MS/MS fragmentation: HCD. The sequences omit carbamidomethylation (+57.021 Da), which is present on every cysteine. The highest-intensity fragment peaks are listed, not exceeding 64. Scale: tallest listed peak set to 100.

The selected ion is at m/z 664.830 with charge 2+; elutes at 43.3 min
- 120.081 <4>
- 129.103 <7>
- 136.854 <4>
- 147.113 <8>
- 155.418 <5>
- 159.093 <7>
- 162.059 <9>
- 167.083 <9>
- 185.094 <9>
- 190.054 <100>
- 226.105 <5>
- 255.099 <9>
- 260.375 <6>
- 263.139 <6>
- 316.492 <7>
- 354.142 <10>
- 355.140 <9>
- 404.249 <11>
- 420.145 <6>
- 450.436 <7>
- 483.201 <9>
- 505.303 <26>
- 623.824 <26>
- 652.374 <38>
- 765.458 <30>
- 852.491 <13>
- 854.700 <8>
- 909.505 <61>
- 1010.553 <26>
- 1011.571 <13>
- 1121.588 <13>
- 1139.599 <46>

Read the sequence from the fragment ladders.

Charge 2+ and m/z 664.830 put the neutral mass of the precursor at 1327.645 Da.

Beginning at water plus a proton (19.018), read the y ions from the C-terminus:
y1 147.113: +128.095 = K
y(n) 404.249: +257.136 = maybe A + W, or E + K, or R + T; order not shown
y(n) 505.303: +101.054 = T
y(n) 652.374: +147.071 = F
y(n) 765.458: +113.084 = L/I
y(n) 852.491: +87.033 = S
y(n) 909.505: +57.014 = G
y(n) 1010.553: +101.048 = T
y(n) 1139.599: +129.046 = E
From the last y ion to the intact peptide (MH+): 189.05 = M(+15.99) with the terminal +42.01

The b series is read from the N-terminus and starts from a proton (1.007):
b1 190.054: +189.047 = M(+15.99) with the terminal +42.01
b3 420.145: +230.091 = maybe E + T, or M + V; order not shown

Together the steps give [Acetyl]-M[Oxidation]ETGSLFT<gap 257.136>K, with each open stretch written as its mass. L is written for L/I.

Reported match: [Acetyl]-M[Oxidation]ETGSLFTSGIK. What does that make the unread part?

- SGI: calculated 257.138, observed 257.136
Calculated mass 1327.633 Da; observed 1327.645 Da.

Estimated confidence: confident, 99%
Marked peaks: 120.081 -> imm F, 129.103 -> y1-H2O, 147.113 -> y1, 162.059 -> a1, 190.054 -> b1, 255.099 -> b2-CH4SO, 404.249 -> y4, 420.145 -> b3, 505.303 -> y5, 652.374 -> y6, 765.458 -> y7, 852.491 -> y8, 909.505 -> y9, 1010.553 -> y10, 1121.588 -> y11-H2O, 1139.599 -> y11